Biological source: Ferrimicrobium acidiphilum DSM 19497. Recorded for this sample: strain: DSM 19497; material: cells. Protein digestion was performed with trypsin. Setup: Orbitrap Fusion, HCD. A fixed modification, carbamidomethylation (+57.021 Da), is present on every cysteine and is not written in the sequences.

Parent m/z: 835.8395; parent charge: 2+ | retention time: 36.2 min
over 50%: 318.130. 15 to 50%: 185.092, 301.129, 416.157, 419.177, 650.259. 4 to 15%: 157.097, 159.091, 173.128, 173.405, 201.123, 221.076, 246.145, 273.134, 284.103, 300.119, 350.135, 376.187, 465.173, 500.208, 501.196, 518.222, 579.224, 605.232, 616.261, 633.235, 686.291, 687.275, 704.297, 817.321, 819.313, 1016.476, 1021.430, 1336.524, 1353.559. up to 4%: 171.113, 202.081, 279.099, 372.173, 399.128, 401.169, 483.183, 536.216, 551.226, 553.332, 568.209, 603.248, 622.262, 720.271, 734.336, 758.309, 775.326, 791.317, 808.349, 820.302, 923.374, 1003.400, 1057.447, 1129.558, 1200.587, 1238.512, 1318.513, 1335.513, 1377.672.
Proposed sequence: NWDYAWSNSQTPSD - confident
Calculated monoisotopic mass: 1669.6645 Da | Mass error: -0.0 ppm | Intensity explained: 69% | Protein: Putative ABC transporter-binding protein (FEAC_27220, A0A0D8FQH5)
Fragment matches: y3 = 318.130 | y4 = 419.177 | b2 = 301.129 | b3 = 416.157 | int. PS = 185.092 | b5 = 650.259 | a2 = 273.134 | b6-17 = 819.313 | y2 = 221.076 | b4 = 579.224 | b5-17 = 633.235 | int. PS-28 = 157.097 | W immonium = 159.091 | b2-17 = 284.103 | b11 = 1353.559 | b11-17 = 1336.524 | y6-18 = 616.261 | int. DYA = 350.135 | y9 = 1021.430 | y3-18 = 300.119 | y8-18 = 817.321 | y9-18 = 1003.400 | b3-17 = 399.128 | int. SN = 202.081 | a4 = 551.226 | a5 = 622.262 | int. WDYA = 536.216 | b7 = 923.374 | b11-18 = 1335.513 | y4-18 = 401.169 | int. DY = 279.099 | y11-17 = 1238.512